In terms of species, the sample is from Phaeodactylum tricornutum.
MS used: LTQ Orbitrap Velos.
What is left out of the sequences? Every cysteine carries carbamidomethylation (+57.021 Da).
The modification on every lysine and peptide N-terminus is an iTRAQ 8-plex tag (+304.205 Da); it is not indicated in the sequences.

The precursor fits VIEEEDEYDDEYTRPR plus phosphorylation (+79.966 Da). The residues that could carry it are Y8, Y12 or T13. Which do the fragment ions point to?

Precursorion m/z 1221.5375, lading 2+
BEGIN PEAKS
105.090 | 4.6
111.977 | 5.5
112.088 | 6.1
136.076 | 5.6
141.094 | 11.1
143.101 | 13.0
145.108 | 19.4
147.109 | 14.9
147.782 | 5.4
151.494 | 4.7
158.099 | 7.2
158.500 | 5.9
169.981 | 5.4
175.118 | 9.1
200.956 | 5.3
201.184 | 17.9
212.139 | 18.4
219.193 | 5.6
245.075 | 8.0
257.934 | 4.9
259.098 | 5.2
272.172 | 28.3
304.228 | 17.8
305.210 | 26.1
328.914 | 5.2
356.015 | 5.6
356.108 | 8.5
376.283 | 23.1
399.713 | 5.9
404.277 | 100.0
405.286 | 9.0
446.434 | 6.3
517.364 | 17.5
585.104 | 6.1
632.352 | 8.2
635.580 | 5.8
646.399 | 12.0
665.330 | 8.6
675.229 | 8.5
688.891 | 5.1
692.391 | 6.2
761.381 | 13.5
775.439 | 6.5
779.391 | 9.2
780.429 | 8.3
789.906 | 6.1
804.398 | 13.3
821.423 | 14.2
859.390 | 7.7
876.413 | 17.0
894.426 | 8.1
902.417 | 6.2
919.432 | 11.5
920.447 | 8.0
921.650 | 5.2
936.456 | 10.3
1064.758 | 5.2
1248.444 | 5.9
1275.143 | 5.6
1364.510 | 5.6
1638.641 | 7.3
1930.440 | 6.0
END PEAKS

The modification is placed on Y8, which gives VIEEEDEY(ph)DDEYTRPR. Fits Y8, not Y12: y5 at 692.391, y6 at 821.423 and y7 at 936.456. Judged by y5 at 692.391, y6 at 821.423 and y7 at 936.456, the fit is to Y8 and not to T13.

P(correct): 0.99
Ion assignments: 175.118 is y1 +R | 272.172 is y2 +P | 692.391 is y5 +YTR | 821.423 is y6 +E | 936.456 is y7 +D | 404.277 is b1 +V | 517.364 is b2 +I | 646.399 is b3 +E | 775.439 is b4 +E | 158.099 is y1-NH3 | 804.398 is y6-NH3 | 919.432 is y7-NH3 | 376.283 is a1 | 112.088 is immonium R-NH3 | 136.076 is immonium Y | 305.210 is tag ion | 405.286 is b1+i | 920.447 is y7-NH3+i